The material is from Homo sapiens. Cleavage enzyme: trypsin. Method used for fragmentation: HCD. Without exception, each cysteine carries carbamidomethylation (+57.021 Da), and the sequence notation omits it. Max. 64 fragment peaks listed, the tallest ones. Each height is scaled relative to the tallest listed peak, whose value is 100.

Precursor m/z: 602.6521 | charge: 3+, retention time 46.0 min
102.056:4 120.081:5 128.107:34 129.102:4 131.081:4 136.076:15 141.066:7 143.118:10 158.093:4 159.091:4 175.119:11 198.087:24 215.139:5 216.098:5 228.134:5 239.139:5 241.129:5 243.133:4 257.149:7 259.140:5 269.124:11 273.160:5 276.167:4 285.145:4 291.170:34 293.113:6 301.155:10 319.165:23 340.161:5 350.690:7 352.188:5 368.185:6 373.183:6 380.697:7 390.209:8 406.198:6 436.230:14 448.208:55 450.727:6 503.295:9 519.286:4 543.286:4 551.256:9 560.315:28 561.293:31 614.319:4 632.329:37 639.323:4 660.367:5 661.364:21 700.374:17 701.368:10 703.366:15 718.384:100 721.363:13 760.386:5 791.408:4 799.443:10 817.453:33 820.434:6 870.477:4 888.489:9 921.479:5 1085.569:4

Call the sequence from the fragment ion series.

Precursor at m/z 602.6521 and 3+, hence neutral mass 1804.934 Da.

y-ion ladder, read starting at the C-terminus, from H2O plus a proton (19.018):
y1 175.119: +156.101 = R
y2 276.167: +101.048 = T
y3 390.209: +114.042 = N
y4 503.295: +113.086 = L/I
y5 560.315: +57.020 = G
y6 661.364: +101.049 = T
y7 718.384: +57.020 = G
y8 817.453: +99.069 = V
y9 888.489: +71.036 = A
The gap from the last y ion to the whole peptide (MH+) is 917.45, which corresponds to an unassigned stretch

The b series is read from the N-terminus and starts from a proton (1.007):
b? 319.165: +318.158 = an unassigned stretch
b? 448.208: +129.043 = E
b? 561.293: +113.085 = L/I
b? 632.329: +71.036 = A
b? 703.366: +71.037 = A
b? 760.386: +57.020 = G

Across the two ladders, b 760.386 to the complement of y 888.489: 158.07 = possibly A + S, or G + T (order not shown)

These steps get as far as [318.158 Da]ELAAG[158.07 Da]AVGTGLNTR, leaving the gaps open. L stands for leucine or isoleucine, which have the same mass.

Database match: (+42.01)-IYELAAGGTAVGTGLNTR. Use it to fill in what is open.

Gap 318.158 -> (+42.01)-IY (318.158)
Gap 158.07 -> GT (158.069)
Peptide mass: 1804.932 Da (calculated).

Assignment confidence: very strong, 99%
Peak identities:
y1 175.119
y2 276.167
y3 390.209
y4 503.295
y5 560.315
y6 661.364
y7 718.384
y8 817.453
y9 888.489
b2 319.165
b3 448.208
b4 561.293
b5 632.329
b6 703.366
b7 760.386
y1-NH3 158.093
y2-NH3 259.140
y3-NH3 373.183
y7-H2O 700.374
y7-H2O++ 350.690
y8-H2O 799.443
y9-H2O 870.477
y9-NH3++ 436.230
y12-H2O 1085.569
b2-H2O 301.155
b4-H2O 543.286
b5-H2O 614.319
a1 128.107
a2 291.170
internal-NT-H2O 198.087
internal-EL-CO 215.139
internal-NT 216.098
internal-LN 228.134
internal-EL 243.133
internal-YE 293.113
internal-YEL 406.198
imm E 102.056
imm Y 136.076